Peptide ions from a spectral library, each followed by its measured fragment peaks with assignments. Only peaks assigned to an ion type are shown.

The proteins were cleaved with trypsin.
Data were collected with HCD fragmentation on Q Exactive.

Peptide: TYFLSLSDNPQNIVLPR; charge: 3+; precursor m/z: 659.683
136.076 418 immonium Y
173.129 199 int. LS-CO
175.119 367 y1
200.139 175 int. NI-CO
201.123 202 int. LS
226.118 264 int. PQ
228.134 123 int. NI
233.165 193 int. FL-CO
237.123 1000 a2
261.159 103 int. FL
265.118 661 b2
272.172 589 y2
340.160 172 int. NPQ
385.255 461 y3
412.186 399 b3
460.273 165 y8-NH3(2+)
468.784 379 y8(2+)
484.324 875 y4
525.270 101 b4
597.408 295 y5
711.452 739 y6
936.564 403 y8
Chance of being right: 99%

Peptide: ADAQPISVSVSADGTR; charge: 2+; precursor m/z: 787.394
175.119 149 y1
183.149 106 int. PI-CO
187.071 209 b2
200.103 272 int. AQ
211.143 74 int. PI
258.108 231 b3
315.130 84 int. DAQ
333.188 125 y3
358.173 58 a4
368.158 66 b4-H2O
386.167 169 b4
594.814 187 y12(2+)
606.282 142 y6
649.834 82 y13-H2O(2+)
778.382 118 parent-H2O(2+)
792.382 342 y8
891.451 110 y9
978.484 356 y10
1091.571 84 y11
1188.620 1000 y12
Chance of being right: 99%

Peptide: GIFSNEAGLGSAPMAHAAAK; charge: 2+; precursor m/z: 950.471
360.226 157 y4
491.262 129 a5
497.284 198 y5
519.255 865 b5
702.312 133 b7-NH3
719.334 152 b7
796.414 551 y8
865.412 217 y18(2+)
867.450 252 y9
941.468 195 parent-H2O(2+)
941.961 291 parent-NH3(2+)
954.481 244 y10
1011.502 1000 y11
1124.584 240 y12
1181.607 678 y13
1252.646 452 y14
1381.679 148 y15
Chance of being right: 99%